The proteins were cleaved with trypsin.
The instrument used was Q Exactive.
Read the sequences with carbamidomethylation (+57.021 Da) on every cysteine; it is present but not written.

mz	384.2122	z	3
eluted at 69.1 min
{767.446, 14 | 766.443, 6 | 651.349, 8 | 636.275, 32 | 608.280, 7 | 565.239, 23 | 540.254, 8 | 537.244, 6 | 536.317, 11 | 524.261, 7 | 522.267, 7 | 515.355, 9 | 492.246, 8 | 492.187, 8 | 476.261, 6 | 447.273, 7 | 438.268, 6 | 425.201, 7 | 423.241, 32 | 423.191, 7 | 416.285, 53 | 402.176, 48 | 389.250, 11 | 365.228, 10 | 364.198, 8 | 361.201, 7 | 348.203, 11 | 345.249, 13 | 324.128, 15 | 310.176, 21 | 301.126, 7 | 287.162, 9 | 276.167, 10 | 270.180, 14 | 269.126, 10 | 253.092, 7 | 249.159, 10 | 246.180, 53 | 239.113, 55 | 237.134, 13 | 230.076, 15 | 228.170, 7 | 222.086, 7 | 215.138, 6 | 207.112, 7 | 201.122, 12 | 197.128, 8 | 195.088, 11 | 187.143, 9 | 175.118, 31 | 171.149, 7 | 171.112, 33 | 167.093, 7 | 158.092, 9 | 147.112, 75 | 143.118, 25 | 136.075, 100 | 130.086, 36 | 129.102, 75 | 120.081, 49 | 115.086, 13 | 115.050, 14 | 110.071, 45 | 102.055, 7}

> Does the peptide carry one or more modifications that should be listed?
No, there is none to report.

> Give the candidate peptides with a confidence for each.
1. THYYAVAVVK (99%)

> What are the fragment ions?
136.075 Y immonium, 129.102 y1-H2O, 147.112 y1, 239.113 b2, 246.180 y2, 416.285 y4, 402.176 b3, 110.071 H immonium, 130.086 y1-NH3, 171.112 internal AV, 636.275 b5, 143.118 internal AV-CO, 565.239 b4, 270.180 internal VAV, 345.249 y3, 515.355 y5, 228.170 y2-H2O, 301.126 internal HY, 608.280 a5, 537.244 a4

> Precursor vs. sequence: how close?
Calc. m/z 384.2134, error -3.0 ppm.